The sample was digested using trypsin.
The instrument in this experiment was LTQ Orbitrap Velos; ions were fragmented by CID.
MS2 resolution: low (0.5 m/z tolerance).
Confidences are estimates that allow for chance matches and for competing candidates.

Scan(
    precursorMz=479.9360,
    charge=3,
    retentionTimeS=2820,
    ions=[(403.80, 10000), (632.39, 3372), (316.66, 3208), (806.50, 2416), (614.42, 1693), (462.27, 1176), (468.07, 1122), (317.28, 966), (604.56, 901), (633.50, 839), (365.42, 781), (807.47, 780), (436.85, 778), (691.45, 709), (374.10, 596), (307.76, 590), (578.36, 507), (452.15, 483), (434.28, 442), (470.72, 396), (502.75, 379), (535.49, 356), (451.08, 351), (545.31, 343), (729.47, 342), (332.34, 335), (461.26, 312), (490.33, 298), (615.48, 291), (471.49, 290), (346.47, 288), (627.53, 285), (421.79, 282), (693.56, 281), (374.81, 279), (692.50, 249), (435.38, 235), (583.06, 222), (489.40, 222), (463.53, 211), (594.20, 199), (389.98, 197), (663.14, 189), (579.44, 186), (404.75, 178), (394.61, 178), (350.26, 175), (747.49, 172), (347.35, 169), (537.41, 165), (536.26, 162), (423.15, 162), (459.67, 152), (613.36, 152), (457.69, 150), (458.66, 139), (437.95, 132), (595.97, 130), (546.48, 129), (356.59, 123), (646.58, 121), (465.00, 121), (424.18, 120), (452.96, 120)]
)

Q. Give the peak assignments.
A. y4 at 434.28, y6 at 632.39, y6 2+ at 316.66, b5 at 578.36, b6 at 691.45, b7 at 806.50, b7 2+ at 403.80, y6-H2O at 614.42, y11-H2O 2+ at 604.56, b5 M+1 at 579.44, y6-H2O M+1 at 615.48, y6 M+1 at 633.50, b6 M+1 at 692.50, b7 M+1 at 807.47

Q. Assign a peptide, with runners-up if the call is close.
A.
#1 IVHIDIDPTSISK | secure

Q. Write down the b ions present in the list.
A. b5, b6 and b7.